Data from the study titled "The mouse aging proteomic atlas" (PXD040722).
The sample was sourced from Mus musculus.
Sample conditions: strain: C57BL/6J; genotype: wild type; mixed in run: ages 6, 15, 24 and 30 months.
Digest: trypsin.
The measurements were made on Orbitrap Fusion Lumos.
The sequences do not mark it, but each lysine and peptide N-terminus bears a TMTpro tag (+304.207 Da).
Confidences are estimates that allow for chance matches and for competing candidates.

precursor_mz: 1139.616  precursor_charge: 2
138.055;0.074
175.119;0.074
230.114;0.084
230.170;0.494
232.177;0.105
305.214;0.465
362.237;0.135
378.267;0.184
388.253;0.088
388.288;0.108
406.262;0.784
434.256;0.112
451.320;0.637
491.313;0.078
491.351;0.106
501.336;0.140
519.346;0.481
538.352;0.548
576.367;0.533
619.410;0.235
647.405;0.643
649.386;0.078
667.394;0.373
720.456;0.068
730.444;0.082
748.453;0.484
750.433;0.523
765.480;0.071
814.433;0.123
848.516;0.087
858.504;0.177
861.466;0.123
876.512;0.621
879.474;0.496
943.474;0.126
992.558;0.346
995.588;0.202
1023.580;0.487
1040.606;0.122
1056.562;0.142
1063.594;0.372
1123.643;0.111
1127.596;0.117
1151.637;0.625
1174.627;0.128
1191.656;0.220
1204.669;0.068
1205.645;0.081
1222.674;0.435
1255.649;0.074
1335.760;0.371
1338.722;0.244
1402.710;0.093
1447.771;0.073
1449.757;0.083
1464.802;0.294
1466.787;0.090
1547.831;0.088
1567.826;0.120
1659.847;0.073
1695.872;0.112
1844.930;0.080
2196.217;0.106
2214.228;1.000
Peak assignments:
int. TQ: 230.114
intact tag: 305.214
a1: 378.267
b1: 406.262
y1: 451.320
a2: 491.351
b2-H2O: 501.336
b2: 519.346
y2: 538.352
b3: 576.367
a4: 619.410
b4: 647.405
y3-H2O: 649.386
y3: 667.394
a5: 720.456
b5-H2O: 730.444
b5: 748.453
y4-CH4SO: 750.433
y4: 814.433
a6: 848.516
b6-H2O: 858.504
b6: 876.512
y5-CH4SO: 879.474
y5: 943.474
y6-CH4SO: 992.558
a7: 995.588
b7: 1023.580
y6: 1056.562
y7-CH4SO: 1063.594
a8: 1123.643
y7: 1127.596
b8: 1151.637
y8-CH4SO: 1191.656
b9-H2O: 1204.669
b9-NH3: 1205.645
b9: 1222.674
y8: 1255.649
b10: 1335.760
y9-CH4SO: 1338.722
y9: 1402.710
b11-NH3: 1447.771
b11: 1464.802
y10-CH4SO: 1466.787
b12-CH4SO: 1547.831
y11-CH4SO: 1567.826
Ranking:
1) TLGATQFQALEM(ox)ESK: 0.99
Theoretical neutral mass: 2277.2172 Da
Bonds covered: 14 of 14
Source protein: Polyprenal reductase (Srd5a3, Q9WUP4)
Protein's organism: Mus musculus